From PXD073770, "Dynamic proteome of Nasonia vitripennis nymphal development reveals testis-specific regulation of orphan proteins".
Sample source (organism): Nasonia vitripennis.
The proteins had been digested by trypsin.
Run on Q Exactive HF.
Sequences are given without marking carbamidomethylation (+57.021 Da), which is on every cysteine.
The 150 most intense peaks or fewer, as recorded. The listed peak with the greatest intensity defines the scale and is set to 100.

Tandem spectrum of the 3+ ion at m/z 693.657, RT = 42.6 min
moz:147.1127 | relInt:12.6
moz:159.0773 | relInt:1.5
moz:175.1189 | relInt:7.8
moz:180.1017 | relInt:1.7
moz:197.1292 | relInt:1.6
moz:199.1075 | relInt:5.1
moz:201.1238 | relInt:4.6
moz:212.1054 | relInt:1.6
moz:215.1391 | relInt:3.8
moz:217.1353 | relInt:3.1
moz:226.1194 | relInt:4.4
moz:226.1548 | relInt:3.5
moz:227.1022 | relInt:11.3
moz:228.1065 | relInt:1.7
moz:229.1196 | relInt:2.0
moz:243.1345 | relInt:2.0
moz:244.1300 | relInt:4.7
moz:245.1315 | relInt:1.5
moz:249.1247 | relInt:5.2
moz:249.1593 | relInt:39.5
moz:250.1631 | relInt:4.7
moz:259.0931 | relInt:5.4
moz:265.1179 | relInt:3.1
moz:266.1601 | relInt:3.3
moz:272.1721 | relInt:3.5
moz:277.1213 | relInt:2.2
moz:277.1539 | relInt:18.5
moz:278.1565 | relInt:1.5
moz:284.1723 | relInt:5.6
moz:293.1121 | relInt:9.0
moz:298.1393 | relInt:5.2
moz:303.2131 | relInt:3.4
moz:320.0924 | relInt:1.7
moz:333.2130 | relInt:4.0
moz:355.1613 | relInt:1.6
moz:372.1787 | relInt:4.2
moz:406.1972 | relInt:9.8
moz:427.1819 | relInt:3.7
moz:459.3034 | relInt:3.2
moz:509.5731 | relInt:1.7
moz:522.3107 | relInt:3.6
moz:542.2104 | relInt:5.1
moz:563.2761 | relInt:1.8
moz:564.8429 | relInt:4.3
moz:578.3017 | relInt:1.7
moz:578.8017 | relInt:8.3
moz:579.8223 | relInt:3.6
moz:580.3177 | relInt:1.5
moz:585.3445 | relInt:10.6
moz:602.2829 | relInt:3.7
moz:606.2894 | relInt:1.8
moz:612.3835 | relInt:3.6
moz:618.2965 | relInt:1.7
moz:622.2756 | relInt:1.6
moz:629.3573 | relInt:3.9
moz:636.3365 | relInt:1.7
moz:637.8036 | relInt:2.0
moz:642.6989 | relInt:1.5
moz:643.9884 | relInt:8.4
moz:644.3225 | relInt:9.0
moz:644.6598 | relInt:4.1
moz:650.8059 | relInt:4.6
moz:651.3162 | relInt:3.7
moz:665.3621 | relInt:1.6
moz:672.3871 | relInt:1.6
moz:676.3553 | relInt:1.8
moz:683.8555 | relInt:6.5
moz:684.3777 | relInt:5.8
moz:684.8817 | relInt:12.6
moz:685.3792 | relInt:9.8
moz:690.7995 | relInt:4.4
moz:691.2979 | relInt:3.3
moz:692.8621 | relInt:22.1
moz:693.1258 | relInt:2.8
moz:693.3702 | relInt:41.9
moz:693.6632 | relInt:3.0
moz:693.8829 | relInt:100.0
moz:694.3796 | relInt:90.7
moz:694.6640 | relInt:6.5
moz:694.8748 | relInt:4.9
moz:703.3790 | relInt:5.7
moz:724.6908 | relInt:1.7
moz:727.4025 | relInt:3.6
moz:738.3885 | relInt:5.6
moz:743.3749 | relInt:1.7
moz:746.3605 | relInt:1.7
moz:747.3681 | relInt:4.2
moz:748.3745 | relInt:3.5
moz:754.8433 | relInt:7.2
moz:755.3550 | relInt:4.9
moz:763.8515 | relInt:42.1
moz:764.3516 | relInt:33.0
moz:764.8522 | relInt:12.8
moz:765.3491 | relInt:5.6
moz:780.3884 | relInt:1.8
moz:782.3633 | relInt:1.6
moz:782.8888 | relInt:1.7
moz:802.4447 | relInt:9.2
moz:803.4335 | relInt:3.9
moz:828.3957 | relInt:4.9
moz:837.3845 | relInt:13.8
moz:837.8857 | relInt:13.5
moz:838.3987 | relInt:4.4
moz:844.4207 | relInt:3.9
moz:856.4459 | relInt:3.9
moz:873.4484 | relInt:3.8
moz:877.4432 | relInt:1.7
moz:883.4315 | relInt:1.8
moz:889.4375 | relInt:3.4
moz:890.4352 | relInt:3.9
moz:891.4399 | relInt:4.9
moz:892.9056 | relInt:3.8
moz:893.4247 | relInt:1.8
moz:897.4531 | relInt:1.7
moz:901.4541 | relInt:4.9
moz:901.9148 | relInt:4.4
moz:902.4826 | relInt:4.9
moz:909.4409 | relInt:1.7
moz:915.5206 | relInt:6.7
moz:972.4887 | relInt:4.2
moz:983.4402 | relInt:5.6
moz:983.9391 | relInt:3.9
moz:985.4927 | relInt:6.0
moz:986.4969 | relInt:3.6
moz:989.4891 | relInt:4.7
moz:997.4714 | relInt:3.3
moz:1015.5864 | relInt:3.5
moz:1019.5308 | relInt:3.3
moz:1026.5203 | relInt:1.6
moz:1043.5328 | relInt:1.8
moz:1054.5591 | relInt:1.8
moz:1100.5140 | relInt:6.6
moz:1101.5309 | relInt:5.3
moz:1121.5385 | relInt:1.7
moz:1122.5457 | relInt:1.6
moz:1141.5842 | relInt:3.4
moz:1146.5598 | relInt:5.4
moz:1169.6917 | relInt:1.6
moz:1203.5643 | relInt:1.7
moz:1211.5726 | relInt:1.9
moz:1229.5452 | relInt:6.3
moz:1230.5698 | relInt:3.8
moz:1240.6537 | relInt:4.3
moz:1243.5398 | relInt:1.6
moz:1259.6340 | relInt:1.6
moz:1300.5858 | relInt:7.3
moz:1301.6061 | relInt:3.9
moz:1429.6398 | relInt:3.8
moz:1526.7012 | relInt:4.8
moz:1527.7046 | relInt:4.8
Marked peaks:
mz,ion
147.1127,y1
249.1593,a2
250.1631,a2 iso1
266.1601,y2-H2O
277.1539,b2
278.1565,b2 iso1
284.1723,y2
298.1393,int PEA
406.1972,b3
427.1819,int PEAE
542.2104,int PEAED
606.2894,y10-H2O²⁺
612.3835,y5
650.8059,y11²⁺
727.4025,y6
754.8433,y13-H2O²⁺
763.8515,y13²⁺
764.3516,y13²⁺ iso1
764.8522,y13²⁺ iso2
765.3491,y13²⁺ iso3
828.3957,y14-H2O²⁺
837.3845,y14²⁺
837.8857,y14²⁺ iso1
856.4459,y7
892.9056,y15-H2O²⁺
901.9148,y15²⁺
983.4402,y16²⁺
983.9391,y16²⁺ iso1
985.4927,y8
986.4969,y8 iso1
1100.5140,y9
1211.5726,y10-H2O
1229.5452,y10
1300.5858,y11
1429.6398,y12
1526.7012,y13
1527.7046,y13 iso1
What it could be:
  IYEFPEAEDEEDSKLHK	99%
Modified residues: none; Monoisotopic mass: 2077.9480 Da; Bond coverage: 14 of 16; Neutral mass: 2077.949 Da; Order not fixed by the main ion series: S13-L15